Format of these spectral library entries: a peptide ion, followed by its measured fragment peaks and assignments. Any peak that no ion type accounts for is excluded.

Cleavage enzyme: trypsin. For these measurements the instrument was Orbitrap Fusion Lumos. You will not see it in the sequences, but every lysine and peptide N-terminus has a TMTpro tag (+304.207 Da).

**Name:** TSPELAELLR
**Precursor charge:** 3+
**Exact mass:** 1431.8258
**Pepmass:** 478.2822
# mz	INTENSITY %	assignment
601.366	100	y5
719.389	99	b4
493.294	97	b2
714.450	56	y6
530.329	51	y4
475.283	40	b2-H2O
401.286	30	y3
406.261	24	b1
843.490	23	y7
175.119	19	y1
691.393	16	a4
825.482	14	y7-H2O
314.170	13	int. ELA
384.261	8	y3-NH3
832.478	6	b5
512.319	5	y4-H2O
465.299	4	a2
Conf.: 0.99

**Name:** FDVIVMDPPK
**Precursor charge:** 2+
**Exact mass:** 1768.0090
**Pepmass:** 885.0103
# mz	INTENSITY %	assignment
645.425	100	y3
1124.596	32	b7
779.460	26	b4
567.308	25	b2
451.320	24	y1
666.380	23	b3
548.374	17	y2
878.528	16	b5
452.284	7	b1
627.416	6	y3-H2O
305.215	4	tag ion
424.288	4	a1
751.463	3	a4
Conf.: 0.99

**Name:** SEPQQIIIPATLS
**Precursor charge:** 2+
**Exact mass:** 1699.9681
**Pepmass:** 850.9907
# mz	INTENSITY %	assignment
521.287	100	b2
874.458	97	b5
1100.621	83	b7
987.538	54	b6
488.269	52	y5
252.134	49	int. PAT-H2O
746.402	46	b4
270.144	39	int. PAT
1213.713	38	b8
383.227	19	int. IPAT
355.232	19	int. QII
354.175	17	int. PQQ
392.246	15	b1
959.546	15	a6
618.337	15	b3
470.263	13	y5-H2O
Conf.: 0.99